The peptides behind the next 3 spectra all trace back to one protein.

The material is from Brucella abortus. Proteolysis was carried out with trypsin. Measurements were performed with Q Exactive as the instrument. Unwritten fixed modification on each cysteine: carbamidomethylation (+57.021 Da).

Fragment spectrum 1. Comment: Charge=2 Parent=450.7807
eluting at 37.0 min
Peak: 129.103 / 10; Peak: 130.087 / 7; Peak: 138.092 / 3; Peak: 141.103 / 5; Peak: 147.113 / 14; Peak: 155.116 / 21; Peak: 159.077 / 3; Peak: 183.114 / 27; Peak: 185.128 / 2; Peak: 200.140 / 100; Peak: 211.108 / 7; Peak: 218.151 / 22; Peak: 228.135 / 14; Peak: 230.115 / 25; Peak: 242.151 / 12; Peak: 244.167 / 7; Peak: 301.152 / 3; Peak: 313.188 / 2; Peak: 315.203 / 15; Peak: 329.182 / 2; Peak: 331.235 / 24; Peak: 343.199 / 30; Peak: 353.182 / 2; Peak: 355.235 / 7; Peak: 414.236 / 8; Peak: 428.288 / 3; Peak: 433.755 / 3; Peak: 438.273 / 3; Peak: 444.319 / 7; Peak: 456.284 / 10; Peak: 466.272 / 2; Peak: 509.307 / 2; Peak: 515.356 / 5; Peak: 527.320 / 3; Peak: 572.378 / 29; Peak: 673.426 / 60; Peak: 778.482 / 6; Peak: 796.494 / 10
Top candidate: NLTGAIIAK (firm, 99%)
Matched peaks:
y1-H2O: 129.103
y1-NH3: 130.087
y1: 147.113
TG internal: 159.077
AI internal: 185.128
a2: 200.140
b2-NH3: 211.108
y2: 218.151
b2: 228.135
TGA internal: 230.115
GAI internal: 242.151
b3: 329.182
y3: 331.235
LTGA internal: 343.199
GAII internal: 355.235
y4: 444.319
y5: 515.356
y6: 572.378
y7: 673.426

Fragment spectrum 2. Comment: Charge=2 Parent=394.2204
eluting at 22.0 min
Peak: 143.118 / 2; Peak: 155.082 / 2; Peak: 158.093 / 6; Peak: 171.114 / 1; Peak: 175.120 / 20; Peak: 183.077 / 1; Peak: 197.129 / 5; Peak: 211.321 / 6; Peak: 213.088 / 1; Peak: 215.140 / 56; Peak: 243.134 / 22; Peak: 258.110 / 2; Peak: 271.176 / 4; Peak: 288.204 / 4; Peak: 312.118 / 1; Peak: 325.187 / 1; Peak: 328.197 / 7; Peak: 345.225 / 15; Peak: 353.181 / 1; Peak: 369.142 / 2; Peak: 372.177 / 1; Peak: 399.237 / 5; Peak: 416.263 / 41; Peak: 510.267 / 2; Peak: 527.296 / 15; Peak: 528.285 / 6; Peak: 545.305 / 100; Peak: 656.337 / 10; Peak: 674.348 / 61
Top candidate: LEEAGLR (firm, 99%)
Matched peaks:
GL-CO internal: 143.118
y1-NH3: 158.093
GL internal: 171.114
y1: 175.120
a2: 215.140
b2: 243.134
EAG internal: 258.110
y2-NH3: 271.176
y2: 288.204
y3-NH3: 328.197
y3: 345.225
b3: 372.177
y4-NH3: 399.237
y4: 416.263
y5-H2O: 527.296
y5-NH3: 528.285
y5: 545.305
y6-H2O: 656.337
y6: 674.348

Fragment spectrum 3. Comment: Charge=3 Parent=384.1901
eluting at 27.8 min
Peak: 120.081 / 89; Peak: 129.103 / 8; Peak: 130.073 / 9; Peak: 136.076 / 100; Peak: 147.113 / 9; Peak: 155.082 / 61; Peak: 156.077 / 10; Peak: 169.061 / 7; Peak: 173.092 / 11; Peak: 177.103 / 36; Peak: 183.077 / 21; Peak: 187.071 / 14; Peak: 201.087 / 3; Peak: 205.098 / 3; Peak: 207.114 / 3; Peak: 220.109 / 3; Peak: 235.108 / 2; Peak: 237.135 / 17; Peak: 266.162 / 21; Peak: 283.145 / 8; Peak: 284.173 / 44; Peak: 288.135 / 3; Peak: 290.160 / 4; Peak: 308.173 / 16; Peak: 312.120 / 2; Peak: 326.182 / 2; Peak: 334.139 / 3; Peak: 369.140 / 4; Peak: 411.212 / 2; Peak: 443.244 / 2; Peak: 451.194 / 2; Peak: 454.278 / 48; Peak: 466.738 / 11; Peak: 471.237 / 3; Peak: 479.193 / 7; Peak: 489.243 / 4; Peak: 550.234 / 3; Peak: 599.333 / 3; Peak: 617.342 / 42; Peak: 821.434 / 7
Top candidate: EAEGFYAVHK (firm, 99%)
Matched peaks:
imm F: 120.081
y1-H2O: 129.103
imm Y: 136.076
y1: 147.113
EG-H2O internal: 169.061
a2: 173.092
GF-CO internal: 177.103
b2-H2O: 183.077
EG internal: 187.071
b2: 201.087
GF internal: 205.098
YA-CO internal: 207.114
YA internal: 235.108
VH internal: 237.135
y2-H2O: 266.162
y2: 284.173
AVH internal: 308.173
b3-H2O: 312.120
EGF internal: 334.139
b4-H2O: 369.140
y4: 454.278
y8-H2O++: 466.738
YAVH internal: 471.237
y5: 617.342
y7: 821.434

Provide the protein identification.
Nucleoside diphosphate kinase (ndk, Q57E46).

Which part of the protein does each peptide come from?
NLTGAIIAK (18-26), LEEAGLR (27-33), EAEGFYAVHK (46-55).

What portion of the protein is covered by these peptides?
Covered residues: 26/140 (19%).